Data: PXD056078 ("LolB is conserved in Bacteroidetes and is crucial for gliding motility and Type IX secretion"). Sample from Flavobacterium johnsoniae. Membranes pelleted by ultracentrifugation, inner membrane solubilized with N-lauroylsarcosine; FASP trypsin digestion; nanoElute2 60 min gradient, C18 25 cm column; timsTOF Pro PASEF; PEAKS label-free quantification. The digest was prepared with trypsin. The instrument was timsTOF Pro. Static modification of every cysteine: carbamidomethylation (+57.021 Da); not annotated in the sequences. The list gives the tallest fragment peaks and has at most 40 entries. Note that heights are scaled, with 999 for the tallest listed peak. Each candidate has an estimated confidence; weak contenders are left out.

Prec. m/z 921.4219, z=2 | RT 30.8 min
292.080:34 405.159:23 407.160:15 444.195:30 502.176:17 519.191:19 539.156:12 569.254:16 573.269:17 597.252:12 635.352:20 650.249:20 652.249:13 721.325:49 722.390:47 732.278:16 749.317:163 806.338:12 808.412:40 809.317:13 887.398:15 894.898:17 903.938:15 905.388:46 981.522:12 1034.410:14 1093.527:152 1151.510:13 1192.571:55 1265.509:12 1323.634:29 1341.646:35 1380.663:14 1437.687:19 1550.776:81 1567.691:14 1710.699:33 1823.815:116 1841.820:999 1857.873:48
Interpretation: CMIGGMVGNNSSGTTSIR
Assignment confidence: confident
Chemical formula: C71H124N24O27S3; Monoisotopic mass: 1840.8230 Da; Share of listed intensity explained: 29%; Bond coverage: 9 of 17; Measured neutral mass: 1840.829 Da; Order not shown by the fragments: C1-M2, S11-G13, T14-R18
Matched peaks: b2 = 292.080, b3 = 405.159, b6 = 650.249, a7 = 721.325, b7 = 749.317, b8 = 806.338, y8 = 808.412, b10 = 1034.410, y11 = 1093.527, b13 = 1265.509, y13 = 1323.634, y14 = 1380.663, y15 = 1437.687, y16 = 1550.776